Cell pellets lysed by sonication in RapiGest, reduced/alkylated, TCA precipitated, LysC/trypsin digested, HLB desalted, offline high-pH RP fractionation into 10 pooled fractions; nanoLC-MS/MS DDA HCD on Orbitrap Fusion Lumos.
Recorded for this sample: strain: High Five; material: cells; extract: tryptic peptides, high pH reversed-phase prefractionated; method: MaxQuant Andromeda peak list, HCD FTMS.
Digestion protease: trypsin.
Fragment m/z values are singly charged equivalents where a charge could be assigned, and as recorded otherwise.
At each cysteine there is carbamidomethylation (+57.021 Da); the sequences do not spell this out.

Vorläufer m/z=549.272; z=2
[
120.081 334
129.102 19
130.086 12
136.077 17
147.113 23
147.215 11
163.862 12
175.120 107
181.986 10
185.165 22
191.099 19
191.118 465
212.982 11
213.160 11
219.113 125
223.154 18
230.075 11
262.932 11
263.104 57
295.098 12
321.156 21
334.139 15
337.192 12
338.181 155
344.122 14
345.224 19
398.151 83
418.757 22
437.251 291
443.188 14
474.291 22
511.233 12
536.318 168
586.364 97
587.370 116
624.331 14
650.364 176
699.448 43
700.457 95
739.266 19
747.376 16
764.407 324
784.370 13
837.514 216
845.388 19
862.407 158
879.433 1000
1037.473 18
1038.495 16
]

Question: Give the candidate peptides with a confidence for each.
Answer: AFDNNVVYR
Probability: 99%
Lower-ranked matches: n/a

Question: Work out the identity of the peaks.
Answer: imm. F = 120.081, imm. Y = 136.077, y1 = 175.120, a2 = 191.118, b2 = 219.113, internal DN = 230.075, internal FD = 263.104, y2-17 = 321.156, b3 = 334.139, y2 = 338.181, internal DNN = 344.122, y3 = 437.251, internal DNNV = 443.188, y4 = 536.318, y5 = 650.364, y6-17 = 747.376, y6 = 764.407, y7-17 = 862.407, y7 = 879.433

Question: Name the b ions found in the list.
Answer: b2 and b3.

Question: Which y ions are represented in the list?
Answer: y1, y2, y3, y4, y5, y6 and y7.

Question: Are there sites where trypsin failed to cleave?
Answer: Missed cleavages: none.